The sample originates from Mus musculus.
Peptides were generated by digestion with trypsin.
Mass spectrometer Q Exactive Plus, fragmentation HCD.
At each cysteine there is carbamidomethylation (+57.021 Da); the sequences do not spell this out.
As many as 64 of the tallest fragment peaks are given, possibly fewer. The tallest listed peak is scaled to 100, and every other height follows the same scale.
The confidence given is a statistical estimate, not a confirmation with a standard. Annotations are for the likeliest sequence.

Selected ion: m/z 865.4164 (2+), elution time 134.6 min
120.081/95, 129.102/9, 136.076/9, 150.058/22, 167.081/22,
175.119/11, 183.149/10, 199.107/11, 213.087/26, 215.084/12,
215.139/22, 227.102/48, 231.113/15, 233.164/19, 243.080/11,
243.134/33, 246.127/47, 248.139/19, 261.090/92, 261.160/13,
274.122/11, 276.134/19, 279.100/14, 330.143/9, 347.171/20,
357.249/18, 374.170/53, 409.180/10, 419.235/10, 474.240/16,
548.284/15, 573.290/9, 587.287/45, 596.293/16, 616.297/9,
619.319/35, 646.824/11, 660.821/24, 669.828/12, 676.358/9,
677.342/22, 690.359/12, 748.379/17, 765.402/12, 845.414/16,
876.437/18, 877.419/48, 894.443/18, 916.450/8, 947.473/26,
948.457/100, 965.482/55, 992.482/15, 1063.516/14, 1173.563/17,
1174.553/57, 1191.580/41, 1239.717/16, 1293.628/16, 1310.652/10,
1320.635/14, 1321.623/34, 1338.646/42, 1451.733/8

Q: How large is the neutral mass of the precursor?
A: 1728.818 Da [(m/z − 1.00728) × 2].

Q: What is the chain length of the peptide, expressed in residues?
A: Residues: 15.

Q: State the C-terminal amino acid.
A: M (methionine).

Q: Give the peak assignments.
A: 150.058 = y1 | 279.100 = y2 | 276.134 = b2 | 347.171 = b3 | 765.402 = b7 | 894.443 = b8 | 965.482 = b9 | 1191.580 = b11 | 596.293 = b11 2+ | 1338.646 = b12 | 669.828 = b12 2+ | 1451.733 = b13 | 261.090 = y2-H2O | 374.170 = y3-H2O | 330.143 = b3-NH3 | 676.358 = b6-H2O | 677.342 = b6-NH3 | 748.379 = b7-NH3 | 876.437 = b8-H2O | 877.419 = b8-NH3 | 947.473 = b9-H2O | 948.457 = b9-NH3 | 474.240 = b9-H2O 2+ | 1173.563 = b11-H2O | 1174.553 = b11-NH3 | 587.287 = b11-H2O 2+ | 1320.635 = b12-H2O | 1321.623 = b12-NH3 | 660.821 = b12-H2O 2+ | 248.139 = a2 | 1310.652 = a12 | 199.107 = internal-PE-CO | 215.139 = internal-IE-CO | 227.102 = internal-PE | 233.164 = internal-FI-CO | 243.134 = internal-IE | 261.160 = internal-FI | 409.180 = internal-HAEA | 548.284 = internal-PIHAE | 616.297 = internal-PEFIE | 619.319 = internal-PIHAEA | 120.081 = immonium F

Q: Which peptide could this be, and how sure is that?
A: QFAPIHAEAPEFIEM
Certainty: 0.99